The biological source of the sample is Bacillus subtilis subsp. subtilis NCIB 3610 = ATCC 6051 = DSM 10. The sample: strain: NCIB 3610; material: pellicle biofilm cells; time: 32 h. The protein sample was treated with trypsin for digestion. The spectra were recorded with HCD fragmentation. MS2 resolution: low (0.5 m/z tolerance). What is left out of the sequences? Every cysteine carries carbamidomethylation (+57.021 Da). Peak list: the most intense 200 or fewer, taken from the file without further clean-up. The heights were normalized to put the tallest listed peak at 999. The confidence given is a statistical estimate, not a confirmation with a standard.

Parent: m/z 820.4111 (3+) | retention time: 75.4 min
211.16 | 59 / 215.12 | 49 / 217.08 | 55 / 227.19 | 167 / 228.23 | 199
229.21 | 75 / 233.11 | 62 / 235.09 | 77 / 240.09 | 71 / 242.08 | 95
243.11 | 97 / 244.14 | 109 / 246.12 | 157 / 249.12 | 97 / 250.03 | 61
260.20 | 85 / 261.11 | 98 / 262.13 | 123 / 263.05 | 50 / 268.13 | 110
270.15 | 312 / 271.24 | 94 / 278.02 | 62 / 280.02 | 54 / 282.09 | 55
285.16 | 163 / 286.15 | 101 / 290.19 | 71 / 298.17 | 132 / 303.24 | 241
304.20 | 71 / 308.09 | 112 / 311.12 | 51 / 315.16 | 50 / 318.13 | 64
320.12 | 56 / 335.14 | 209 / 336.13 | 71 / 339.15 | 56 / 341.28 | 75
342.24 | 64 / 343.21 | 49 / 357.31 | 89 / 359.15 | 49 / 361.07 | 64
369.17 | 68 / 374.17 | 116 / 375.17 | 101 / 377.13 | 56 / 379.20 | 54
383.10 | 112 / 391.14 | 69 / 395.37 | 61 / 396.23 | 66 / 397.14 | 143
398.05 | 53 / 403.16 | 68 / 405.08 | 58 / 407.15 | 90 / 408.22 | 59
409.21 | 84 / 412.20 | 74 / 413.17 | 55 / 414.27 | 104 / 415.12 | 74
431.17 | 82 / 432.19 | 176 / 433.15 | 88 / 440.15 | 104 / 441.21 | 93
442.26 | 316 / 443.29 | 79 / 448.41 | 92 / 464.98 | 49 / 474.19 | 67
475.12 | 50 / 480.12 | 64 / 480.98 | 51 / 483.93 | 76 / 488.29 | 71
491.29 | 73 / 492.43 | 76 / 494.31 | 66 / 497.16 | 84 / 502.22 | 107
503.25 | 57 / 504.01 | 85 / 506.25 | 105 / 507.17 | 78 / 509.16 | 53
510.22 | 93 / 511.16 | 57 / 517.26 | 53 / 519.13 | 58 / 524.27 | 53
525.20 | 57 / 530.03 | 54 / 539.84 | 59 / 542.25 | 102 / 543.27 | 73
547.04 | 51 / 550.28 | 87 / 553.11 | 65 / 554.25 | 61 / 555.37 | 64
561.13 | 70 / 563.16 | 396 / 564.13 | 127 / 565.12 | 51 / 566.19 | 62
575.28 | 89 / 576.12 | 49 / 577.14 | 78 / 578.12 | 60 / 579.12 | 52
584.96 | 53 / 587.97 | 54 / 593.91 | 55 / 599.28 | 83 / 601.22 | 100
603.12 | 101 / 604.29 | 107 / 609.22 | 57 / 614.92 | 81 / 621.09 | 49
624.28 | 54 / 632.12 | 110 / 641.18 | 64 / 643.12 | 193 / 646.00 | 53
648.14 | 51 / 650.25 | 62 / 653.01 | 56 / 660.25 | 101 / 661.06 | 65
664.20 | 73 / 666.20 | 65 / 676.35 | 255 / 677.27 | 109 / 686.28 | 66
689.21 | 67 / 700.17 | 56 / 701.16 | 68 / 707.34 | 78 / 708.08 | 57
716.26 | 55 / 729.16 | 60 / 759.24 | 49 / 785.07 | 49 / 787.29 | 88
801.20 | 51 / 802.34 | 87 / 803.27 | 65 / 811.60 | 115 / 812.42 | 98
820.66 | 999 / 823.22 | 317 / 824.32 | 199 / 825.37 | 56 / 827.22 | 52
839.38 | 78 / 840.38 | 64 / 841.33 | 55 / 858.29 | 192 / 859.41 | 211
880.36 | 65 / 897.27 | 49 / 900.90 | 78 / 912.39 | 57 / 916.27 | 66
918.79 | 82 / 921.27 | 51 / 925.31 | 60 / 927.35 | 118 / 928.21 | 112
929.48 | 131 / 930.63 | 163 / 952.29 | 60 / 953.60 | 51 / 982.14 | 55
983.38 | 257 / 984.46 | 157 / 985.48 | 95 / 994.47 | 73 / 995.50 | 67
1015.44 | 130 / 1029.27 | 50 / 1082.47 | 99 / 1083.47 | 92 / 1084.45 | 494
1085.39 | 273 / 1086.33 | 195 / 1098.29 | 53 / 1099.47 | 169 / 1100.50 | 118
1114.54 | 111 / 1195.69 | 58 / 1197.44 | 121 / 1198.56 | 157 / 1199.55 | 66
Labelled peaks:
| m/z | ion |
|---|---|
| 246.12 | y2 |
| 270.15 | b3 |
| 285.16 | y3-H2O |
| 303.24 | y3 |
| 432.19 | y4 |
| 563.16 | y5 |
| 564.13 | y5 iso1 |
| 660.25 | b6 |
| 676.35 | y6 |
| 677.27 | y6 iso1 |
| 716.26 | y12++ |
| 982.14 | y17++ |
| 983.38 | y8 |
| 984.46 | y8 iso1 |
| 1084.45 | y9 |
| 1085.39 | y9 iso1 |
| 1099.47 | b11 |
| 1100.50 | b11 iso1 |
Proposed peptides:
1. GVLLNYPEAAAYITCFIMEGAR (prob. 99%)
Precursor error: +3.6 ppm
Share of listed intensity explained: 18%
Protein's organism: Bacillus subtilis
Observed mass: 2458.211 Da
Order not fixed by the main ion series: G1-L3, L4-N5, P7-A10, Y12-I13, C15-F16, A21-R22